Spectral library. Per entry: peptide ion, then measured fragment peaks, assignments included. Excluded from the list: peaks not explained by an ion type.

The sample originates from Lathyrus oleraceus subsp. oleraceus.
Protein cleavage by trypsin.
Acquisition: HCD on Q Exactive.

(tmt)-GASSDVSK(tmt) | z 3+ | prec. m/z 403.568
230.170 100.00 intact tag
376.276 69.65 y(1)
463.308 68.86 y(2)
647.320 55.85 b(5)
514.283 16.74 b(4)-H2O
358.229 15.65 b(2)
287.192 14.44 b(1)
330.234 12.38 a(2)
445.261 11.80 b(3)
532.293 10.62 b(4)
417.266 7.17 a(3)
504.298 6.52 a(4)
427.250 6.51 b(3)-H2O
259.197 5.79 a(1)
629.314 4.50 b(5)-H2O
232.157 3.37 y(2)++
Match confidence: 99%

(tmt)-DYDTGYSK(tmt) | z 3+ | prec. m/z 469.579
136.076 100.00 Imm-Y
463.308 59.77 y(2)
623.287 37.72 b(3)
230.170 36.28 intact tag
345.197 31.98 b(1)
376.275 31.45 y(1)
508.261 23.19 b(2)
781.357 11.93 b(5)
480.265 10.49 a(2)
193.097 7.51 int(GY-CO)
724.336 6.82 b(4)
626.373 5.86 y(3)
696.342 3.64 a(4)
706.323 3.50 b(4)-H2O
763.346 3.40 b(5)-H2O
445.297 2.25 y(2)-H2O
683.391 2.24 y(4)
753.361 2.15 a(5)
605.278 1.94 b(3)-H2O
221.092 1.31 int(GY)
608.365 1.30 y(3)-H2O
665.378 1.29 y(4)-H2O
223.152 1.13 y(2)-H2O++
Match confidence: 99%

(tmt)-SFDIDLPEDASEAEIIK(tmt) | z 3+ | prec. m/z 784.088
807.408 100.00 b(5)
342.129 54.30 int(PED)
489.360 53.96 y(2)
376.275 53.08 y(1)
920.493 45.19 b(6)
579.297 37.84 b(3)
230.170 21.35 intact tag
602.444 16.54 y(3)
227.102 14.77 int(PE)
731.486 11.40 y(4)
199.108 9.61 int(PE-CO)
413.166 9.59 int(PEDA)
802.524 8.58 y(5)
692.381 8.55 b(4)
201.087 7.60 int(EA)
217.082 7.46 int(SE)
317.202 6.22 b(1)
892.497 5.63 a(6)
288.119 4.07 int(ASE)
464.271 4.03 b(2)
199.072 3.27 int(SE-H2O)
270.108 3.08 int(ASE-H2O)
1261.615 3.00 b(9)
256.093 2.73 int(DAS-H2O)
159.076 2.38 int(AS)
436.275 2.23 a(2)
789.396 2.20 b(5)-H2O
183.076 2.12 int(EA-H2O)
173.092 2.07 int(EA-CO)
189.087 1.97 int(SE-CO)
1146.592 1.93 b(8)
500.199 1.88 int(PEDAS)
713.473 1.86 y(4)-H2O
931.568 1.84 y(6)
289.207 1.78 a(1)
245.077 1.75 int(ED)
187.071 1.62 int(DA)
1018.602 1.57 y(7)
417.161 1.57 int(SEAE)
902.487 1.49 b(6)-H2O
312.118 1.45 int(EAE-H2O)
120.081 1.41 Imm-F
274.103 1.40 int(DAS)
330.130 1.37 int(EAE)
324.119 1.36 int(PED-H2O)
141.066 1.35 int(AS-H2O)
Match confidence: 99%